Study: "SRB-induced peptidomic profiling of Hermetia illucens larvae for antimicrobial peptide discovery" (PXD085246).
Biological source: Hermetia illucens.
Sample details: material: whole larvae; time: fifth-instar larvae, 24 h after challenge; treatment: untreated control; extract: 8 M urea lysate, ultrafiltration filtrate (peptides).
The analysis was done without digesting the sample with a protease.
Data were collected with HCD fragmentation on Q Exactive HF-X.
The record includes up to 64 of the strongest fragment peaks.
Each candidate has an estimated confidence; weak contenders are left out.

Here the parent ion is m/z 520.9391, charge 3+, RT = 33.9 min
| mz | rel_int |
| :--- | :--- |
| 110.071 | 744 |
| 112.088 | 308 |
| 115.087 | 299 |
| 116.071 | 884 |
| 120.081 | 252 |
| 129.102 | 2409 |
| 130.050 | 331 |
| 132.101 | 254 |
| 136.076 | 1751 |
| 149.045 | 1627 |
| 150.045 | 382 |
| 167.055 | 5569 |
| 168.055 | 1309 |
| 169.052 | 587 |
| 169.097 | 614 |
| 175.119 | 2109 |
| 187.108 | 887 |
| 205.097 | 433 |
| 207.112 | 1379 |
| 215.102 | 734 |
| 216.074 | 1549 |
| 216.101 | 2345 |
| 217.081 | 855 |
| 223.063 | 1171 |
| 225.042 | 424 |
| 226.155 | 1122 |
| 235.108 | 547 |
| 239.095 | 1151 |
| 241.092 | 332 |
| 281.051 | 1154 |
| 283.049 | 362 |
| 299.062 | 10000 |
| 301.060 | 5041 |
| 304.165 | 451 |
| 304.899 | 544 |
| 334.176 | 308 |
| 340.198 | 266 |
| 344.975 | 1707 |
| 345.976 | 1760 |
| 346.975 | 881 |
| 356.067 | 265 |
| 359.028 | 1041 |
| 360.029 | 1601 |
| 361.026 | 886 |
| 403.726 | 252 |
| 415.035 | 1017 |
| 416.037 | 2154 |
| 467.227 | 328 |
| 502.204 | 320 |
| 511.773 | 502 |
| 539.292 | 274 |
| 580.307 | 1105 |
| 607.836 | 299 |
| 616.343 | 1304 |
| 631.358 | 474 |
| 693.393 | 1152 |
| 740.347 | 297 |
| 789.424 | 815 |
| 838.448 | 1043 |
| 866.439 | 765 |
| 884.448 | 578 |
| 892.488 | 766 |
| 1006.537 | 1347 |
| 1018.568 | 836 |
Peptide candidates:
#1 VDDPKNAQILRYE: 90%
Chemical formula: C68H109N19O23; Mass error: +0.7 ppm; Share of listed intensity explained: 14%; Protein: Uncharacterized protein (HERILL_LOCUS6159, A0A7R8UM20); Location: 19-31; Taxon: Hermetia illucens; Measured neutral mass: 1559.795 Da
Explained peaks: imm R-NH3 at 112.088, y(1)-H2O at 130.050, imm Y at 136.076, a(2) at 187.108, b(2) at 215.102, y(3) at 467.227, y(4) at 580.307, y(10)-NH3++ at 607.836, y(10)++ at 616.343, y(5) at 693.393, y(7) at 892.488, y(8) at 1006.537